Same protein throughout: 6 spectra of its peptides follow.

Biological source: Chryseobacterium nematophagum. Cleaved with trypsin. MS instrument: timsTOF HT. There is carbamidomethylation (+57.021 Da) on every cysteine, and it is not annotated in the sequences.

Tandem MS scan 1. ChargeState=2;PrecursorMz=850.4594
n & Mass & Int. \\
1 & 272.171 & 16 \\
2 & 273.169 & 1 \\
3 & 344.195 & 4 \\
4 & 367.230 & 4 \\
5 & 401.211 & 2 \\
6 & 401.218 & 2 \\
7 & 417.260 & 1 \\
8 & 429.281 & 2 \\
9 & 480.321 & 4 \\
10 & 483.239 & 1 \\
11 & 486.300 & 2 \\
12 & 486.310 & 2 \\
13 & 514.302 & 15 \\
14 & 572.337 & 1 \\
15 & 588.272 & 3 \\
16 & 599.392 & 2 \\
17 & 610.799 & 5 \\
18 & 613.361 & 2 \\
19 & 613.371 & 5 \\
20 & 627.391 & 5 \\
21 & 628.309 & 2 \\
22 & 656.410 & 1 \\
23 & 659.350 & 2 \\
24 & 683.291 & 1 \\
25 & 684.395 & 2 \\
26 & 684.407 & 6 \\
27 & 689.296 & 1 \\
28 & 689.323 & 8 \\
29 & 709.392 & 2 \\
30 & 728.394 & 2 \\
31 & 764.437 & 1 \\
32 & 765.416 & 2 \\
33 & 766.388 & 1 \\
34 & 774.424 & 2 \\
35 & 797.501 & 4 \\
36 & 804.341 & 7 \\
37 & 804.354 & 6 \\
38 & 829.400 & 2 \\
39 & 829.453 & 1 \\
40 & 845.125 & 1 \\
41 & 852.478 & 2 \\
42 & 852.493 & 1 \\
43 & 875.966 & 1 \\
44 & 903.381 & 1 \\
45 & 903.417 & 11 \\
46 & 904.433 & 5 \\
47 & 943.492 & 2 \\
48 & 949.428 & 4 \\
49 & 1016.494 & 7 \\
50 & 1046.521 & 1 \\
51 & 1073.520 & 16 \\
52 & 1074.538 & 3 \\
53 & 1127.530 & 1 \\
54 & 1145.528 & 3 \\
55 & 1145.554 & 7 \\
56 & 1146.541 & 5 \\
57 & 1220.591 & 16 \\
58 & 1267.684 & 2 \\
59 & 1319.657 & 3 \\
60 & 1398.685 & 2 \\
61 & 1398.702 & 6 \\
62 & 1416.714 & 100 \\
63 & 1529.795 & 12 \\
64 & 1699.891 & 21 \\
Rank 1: LGIPVFGIVDTNSDPR
Confidence in the match: 0.99
Fragment annotation: y2 at 272.171 | y5 at 588.272 | y6 at 689.323 | y7 at 804.354 | y8 at 903.417 | y9 at 1016.494 | y10 at 1073.520 | y11 at 1220.591 | y11^2+ at 610.799 | y12 at 1319.657 | y13 at 1416.714 | y14 at 1529.795 | b5 at 480.321 | b6 at 627.391 | b7 at 684.407 | b8 at 797.501 | y13-H2O at 1398.702 | a6 at 599.392 | a7 at 656.410 | parent at 1699.891 | internal PVF at 344.195 | internal PVFG at 401.218 | internal PVFGI at 514.302 | internal PVFGIV at 613.371

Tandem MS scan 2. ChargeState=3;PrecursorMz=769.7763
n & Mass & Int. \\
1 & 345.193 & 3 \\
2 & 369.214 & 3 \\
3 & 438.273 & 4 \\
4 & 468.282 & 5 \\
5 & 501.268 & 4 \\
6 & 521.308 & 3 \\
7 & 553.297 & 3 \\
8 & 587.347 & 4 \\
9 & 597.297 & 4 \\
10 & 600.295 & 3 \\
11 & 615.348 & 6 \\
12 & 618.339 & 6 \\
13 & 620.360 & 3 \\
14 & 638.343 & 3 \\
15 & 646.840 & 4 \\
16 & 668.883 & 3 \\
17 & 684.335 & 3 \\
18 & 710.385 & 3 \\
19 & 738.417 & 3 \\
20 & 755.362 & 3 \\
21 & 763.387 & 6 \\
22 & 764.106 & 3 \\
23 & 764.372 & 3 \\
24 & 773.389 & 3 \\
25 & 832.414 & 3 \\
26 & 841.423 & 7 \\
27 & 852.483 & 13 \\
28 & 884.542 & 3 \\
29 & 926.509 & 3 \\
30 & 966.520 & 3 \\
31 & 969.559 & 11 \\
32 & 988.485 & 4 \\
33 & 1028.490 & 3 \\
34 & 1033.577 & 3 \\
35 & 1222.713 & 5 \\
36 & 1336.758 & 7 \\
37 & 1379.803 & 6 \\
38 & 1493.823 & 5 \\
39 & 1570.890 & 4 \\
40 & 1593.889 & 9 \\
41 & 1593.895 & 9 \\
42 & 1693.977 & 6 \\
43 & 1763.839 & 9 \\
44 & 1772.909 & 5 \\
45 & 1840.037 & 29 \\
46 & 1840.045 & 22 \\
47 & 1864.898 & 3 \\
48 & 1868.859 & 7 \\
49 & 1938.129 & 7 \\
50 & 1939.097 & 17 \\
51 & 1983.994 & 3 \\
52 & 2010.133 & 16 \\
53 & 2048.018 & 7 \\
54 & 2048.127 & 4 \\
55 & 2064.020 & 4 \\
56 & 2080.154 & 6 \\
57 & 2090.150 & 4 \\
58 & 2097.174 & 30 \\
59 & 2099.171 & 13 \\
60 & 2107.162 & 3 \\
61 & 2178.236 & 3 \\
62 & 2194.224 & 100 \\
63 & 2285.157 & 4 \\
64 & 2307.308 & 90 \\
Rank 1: LPSAVFVVDILREHIAVTEAK
Confidence in the match: 0.99
Fragment annotation: y6 at 618.339 | y12 at 1379.803 | y14 at 1593.895 | y16 at 1840.037 | y17 at 1939.097 | y18 at 2010.133 | y19 at 2097.174 | y20 at 2194.224 | b4 at 369.214 | b5 at 468.282 | b6 at 615.348 | b19 at 2090.150 | y19-NH3 at 2080.154 | parent-NH3^3+ at 764.106 | parent at 2307.308

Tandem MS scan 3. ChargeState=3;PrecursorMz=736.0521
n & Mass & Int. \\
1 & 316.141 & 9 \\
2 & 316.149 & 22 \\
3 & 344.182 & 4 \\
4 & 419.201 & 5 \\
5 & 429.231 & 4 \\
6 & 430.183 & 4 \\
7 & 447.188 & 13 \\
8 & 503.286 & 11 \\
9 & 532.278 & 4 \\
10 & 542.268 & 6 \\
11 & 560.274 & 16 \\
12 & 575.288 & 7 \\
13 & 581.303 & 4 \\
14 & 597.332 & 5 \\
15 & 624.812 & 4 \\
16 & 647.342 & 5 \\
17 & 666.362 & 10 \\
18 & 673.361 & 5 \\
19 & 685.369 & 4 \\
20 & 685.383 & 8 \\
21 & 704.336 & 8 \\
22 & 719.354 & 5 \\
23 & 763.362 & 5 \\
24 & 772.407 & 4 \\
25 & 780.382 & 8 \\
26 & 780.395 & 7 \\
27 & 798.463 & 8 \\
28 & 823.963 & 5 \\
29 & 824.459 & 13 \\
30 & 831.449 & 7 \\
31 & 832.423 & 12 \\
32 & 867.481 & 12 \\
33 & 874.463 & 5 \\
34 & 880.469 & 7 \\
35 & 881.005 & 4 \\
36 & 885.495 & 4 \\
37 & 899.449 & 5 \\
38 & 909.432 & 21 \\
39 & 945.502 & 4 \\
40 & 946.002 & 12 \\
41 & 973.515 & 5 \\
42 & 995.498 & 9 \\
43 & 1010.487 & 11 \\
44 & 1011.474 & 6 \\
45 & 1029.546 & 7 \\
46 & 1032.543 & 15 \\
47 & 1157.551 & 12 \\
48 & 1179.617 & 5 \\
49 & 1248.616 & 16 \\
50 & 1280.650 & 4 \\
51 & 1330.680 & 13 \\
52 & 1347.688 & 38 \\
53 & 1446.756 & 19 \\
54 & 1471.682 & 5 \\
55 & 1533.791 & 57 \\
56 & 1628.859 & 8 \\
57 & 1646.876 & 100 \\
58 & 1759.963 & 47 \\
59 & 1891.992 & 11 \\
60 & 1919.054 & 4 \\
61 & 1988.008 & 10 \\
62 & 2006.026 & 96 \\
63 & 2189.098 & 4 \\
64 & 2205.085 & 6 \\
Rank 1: SIDMILSVVSESIKEGQSQR
Confidence in the match: 0.99
Fragment annotation: y5 at 575.288 | y6 at 704.336 | y7 at 832.423 | y8 at 945.502 | y9 at 1032.543 | y10^2+ at 581.303 | y11 at 1248.616 | y11^2+ at 624.812 | y12 at 1347.688 | y13 at 1446.756 | y14 at 1533.791 | y15 at 1646.876 | y16 at 1759.963 | y16^2+ at 880.469 | y17^2+ at 946.002 | y18 at 2006.026 | b3 at 316.149 | b4 at 447.188 | b5 at 560.274 | b6 at 673.361 | y12-NH3 at 1330.680 | y15-H2O at 1628.859 | y18-H2O at 1988.008 | b5-H2O at 542.268 | a5 at 532.278

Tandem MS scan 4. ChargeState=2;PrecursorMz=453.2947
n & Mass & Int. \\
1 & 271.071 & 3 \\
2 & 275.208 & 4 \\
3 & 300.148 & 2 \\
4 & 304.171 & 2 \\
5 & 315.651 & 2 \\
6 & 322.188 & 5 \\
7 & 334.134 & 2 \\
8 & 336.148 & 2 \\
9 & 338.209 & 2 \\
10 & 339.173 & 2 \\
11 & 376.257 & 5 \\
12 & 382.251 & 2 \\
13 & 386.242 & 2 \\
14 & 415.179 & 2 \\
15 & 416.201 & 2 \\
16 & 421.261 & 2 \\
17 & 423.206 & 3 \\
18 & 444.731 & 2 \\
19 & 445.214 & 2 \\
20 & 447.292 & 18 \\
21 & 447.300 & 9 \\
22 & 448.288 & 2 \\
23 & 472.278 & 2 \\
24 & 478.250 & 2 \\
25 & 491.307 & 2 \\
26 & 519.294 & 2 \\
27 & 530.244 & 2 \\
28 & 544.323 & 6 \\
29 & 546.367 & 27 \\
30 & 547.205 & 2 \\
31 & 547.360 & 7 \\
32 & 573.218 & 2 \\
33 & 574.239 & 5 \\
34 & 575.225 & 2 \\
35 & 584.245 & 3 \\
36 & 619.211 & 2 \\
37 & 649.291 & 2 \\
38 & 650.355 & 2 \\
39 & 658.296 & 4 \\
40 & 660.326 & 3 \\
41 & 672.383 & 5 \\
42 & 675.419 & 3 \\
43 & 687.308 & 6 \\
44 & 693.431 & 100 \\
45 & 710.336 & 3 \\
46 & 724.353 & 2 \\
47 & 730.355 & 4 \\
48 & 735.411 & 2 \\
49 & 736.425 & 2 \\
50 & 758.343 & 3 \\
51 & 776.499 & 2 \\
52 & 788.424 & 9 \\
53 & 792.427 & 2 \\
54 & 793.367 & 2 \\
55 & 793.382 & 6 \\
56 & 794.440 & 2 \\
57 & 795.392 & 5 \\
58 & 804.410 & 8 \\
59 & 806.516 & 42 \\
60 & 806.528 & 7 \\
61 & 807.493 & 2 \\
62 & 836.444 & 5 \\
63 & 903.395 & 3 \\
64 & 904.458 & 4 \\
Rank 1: VLFVATKK
Confidence in the match: 0.99
Fragment annotation: y2 at 275.208 | y3 at 376.257 | y4 at 447.292 | y5 at 546.367 | y6 at 693.431 | y7 at 806.516 | y6-H2O at 675.419 | y6-H2O^2+ at 338.209

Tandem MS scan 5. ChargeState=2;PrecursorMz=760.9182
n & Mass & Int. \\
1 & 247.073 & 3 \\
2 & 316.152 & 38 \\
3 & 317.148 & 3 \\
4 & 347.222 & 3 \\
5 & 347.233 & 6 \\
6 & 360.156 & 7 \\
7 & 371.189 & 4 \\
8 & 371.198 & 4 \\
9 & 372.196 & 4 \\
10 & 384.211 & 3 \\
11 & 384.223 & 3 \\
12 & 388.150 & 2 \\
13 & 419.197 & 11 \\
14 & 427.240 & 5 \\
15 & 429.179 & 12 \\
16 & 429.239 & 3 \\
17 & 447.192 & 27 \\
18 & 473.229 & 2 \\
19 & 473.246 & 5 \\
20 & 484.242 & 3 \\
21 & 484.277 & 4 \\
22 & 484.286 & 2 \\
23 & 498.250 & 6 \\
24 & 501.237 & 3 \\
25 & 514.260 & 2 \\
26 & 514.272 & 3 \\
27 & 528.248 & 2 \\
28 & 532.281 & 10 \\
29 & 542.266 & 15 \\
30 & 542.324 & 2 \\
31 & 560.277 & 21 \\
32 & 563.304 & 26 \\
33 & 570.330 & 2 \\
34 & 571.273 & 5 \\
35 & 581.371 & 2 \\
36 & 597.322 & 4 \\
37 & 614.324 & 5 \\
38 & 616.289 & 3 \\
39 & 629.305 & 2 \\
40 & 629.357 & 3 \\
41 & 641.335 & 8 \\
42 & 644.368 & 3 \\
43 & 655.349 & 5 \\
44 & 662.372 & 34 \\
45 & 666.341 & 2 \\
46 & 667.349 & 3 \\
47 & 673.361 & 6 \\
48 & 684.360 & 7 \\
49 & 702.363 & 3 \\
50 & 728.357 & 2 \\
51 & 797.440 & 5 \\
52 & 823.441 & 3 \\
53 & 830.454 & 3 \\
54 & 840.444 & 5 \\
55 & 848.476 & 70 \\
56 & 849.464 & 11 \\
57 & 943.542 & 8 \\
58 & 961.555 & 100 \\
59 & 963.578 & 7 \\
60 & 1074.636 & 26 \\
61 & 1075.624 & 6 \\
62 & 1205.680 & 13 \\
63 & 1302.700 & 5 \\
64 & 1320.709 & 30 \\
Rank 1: SIDMILSVVSESIK
Confidence in the match: 0.99
Fragment annotation: y3 at 347.233 | y5 at 563.304 | y6 at 662.372 | y8 at 848.476 | y9 at 961.555 | y10 at 1074.636 | y11 at 1205.680 | y12 at 1320.709 | b3 at 316.152 | b4 at 447.192 | b5 at 560.277 | b6 at 673.361 | y6-H2O at 644.368 | y8-H2O at 830.454 | y9-H2O at 943.542 | y12-H2O at 1302.700 | b4-H2O at 429.179 | b5-H2O at 542.266 | b6-H2O at 655.349 | a4 at 419.197 | a5 at 532.281 | internal DM at 247.073 | internal IDMI at 473.246

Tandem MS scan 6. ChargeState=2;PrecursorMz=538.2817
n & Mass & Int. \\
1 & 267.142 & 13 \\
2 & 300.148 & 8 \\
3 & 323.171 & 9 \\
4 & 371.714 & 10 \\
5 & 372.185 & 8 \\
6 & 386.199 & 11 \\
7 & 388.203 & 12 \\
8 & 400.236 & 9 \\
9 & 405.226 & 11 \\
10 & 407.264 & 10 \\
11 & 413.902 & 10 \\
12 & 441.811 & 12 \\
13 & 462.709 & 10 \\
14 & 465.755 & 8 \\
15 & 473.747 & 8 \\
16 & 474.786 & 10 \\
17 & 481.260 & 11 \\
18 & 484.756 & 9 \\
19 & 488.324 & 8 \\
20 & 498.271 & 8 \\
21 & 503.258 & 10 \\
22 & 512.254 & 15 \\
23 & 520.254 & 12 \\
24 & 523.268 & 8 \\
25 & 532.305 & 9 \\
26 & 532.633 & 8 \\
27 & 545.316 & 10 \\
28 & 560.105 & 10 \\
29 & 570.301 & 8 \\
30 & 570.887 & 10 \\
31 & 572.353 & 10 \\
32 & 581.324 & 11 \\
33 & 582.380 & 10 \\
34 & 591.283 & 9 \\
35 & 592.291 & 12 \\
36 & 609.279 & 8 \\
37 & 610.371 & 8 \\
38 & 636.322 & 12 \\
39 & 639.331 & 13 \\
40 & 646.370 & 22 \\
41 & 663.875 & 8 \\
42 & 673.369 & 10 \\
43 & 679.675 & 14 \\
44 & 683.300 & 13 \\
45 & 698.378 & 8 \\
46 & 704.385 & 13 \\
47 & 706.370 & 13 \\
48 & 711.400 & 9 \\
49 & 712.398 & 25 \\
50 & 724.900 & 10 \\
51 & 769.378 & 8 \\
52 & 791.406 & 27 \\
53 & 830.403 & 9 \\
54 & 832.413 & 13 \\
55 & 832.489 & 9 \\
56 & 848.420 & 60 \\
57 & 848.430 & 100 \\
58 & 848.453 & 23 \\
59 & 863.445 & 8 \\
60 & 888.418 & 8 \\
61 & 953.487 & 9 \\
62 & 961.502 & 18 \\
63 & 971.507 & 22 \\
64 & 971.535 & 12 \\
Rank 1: NLGSIADMVR
Confidence in the match: 0.99
Fragment annotation: y3 at 405.226 | y4 at 520.254 | y5 at 591.283 | y6 at 704.385 | y7 at 791.406 | y8 at 848.430 | y9 at 961.502 | y9^2+ at 481.260 | b4 at 372.185 | y3-NH3 at 388.203 | y8-H2O at 830.403 | b3-H2O at 267.142

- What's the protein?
  Small ribosomal subunit protein uS2 (rpsB, A0A3M7TK52).

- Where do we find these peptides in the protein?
  VLFVATKK (67-74), NLGSIADMVR (147-156), LPSAVFVVDILREHIAVTEAK (157-177), LGIPVFGIVDTNSDPR (179-194), SIDMILSVVSESIK (209-222), SIDMILSVVSESIKEGQSQR (209-228).

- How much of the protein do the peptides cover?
  75/253 residues (30%).